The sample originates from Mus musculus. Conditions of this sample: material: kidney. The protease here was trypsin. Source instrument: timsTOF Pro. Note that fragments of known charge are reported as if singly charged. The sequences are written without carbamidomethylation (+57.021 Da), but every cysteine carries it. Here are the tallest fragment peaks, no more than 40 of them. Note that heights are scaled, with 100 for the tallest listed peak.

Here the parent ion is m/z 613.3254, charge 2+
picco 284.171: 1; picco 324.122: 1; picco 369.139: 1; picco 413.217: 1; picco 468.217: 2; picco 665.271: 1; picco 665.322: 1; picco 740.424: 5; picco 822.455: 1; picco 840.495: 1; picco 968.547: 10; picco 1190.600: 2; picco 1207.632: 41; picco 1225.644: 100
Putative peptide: EQEVK(+86.04)LEHK
Chance of being right: 40%
Assigned peaks:
parent	1225.644
y7	968.547
y5	740.424
b4-H2O	468.217
b3-H2O	369.139
y2	284.171
y3	413.217